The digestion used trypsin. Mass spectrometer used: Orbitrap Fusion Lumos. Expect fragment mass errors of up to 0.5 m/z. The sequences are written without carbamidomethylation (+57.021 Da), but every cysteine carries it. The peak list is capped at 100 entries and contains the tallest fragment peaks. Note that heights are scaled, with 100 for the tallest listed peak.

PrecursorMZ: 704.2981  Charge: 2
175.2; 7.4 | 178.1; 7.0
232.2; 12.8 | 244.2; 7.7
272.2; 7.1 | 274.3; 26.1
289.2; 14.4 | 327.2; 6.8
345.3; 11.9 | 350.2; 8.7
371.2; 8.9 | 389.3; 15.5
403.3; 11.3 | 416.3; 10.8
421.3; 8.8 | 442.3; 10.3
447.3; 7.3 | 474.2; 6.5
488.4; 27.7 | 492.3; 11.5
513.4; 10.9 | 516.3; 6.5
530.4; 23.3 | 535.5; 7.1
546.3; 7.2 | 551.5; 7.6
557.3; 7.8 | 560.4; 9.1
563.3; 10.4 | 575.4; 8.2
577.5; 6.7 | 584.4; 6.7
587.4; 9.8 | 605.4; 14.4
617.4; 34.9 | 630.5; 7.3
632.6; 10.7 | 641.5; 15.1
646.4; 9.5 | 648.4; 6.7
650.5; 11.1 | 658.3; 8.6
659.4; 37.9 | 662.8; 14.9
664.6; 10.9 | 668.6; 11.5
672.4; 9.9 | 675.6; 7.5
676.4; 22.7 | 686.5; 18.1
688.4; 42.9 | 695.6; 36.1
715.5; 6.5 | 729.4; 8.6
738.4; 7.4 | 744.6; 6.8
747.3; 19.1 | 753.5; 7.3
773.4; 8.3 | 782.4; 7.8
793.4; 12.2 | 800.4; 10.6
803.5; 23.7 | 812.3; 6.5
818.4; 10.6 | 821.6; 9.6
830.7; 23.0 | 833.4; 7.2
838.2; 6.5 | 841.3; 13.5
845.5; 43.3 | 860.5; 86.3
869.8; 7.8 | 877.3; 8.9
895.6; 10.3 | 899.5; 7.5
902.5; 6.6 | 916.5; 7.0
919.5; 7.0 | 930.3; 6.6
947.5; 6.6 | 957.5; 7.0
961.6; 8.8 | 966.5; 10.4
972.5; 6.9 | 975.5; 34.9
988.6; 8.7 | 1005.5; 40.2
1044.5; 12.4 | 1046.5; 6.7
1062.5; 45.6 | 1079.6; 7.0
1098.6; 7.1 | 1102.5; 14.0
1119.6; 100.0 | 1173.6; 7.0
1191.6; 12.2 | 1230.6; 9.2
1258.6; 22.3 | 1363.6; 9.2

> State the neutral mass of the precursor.
By the relation M = (m/z − 1.00728) × 2, M is 1406.582 Da.

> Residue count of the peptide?
11 amino acid residues.

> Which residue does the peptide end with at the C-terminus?
R, that is, arginine.

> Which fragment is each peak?
175.2 (y1 +R), 232.2 (y2 +G), 345.3 (y3 +L), 416.3 (y4 +A), 530.4 (y5 +N), 659.4 (y6 +E), 845.5 (y7 +W), 1005.5 (y8 +C), 1119.6 (y9 +N), 560.4 (y9²⁺), 289.2 (b2 +CQ), 403.3 (b3 +N), 563.3 (b4 +C), 327.2 (y3-H2O), 513.4 (y5-NH3), 1102.5 (y9-NH3), 1230.6 (y10-NH3), 272.2 (b2-NH3), 546.3 (b4-NH3), 1046.5 (b8-NH3), 695.6 (p-H2O²⁺)

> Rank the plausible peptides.
CQNCWENALGR
Match probability: 99%

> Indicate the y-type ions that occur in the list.
y1, y2, y3, y4, y5, y6, y7, y8 and y9.

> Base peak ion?
The peak at m/z 1119.6 is y9: the last 9 residues (NCWENALGR), charge 1+.

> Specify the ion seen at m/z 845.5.
What appears at m/z 845.5 is y7, namely the last 7 residues (WENALGR), charge 1+.

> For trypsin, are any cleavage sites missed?
None.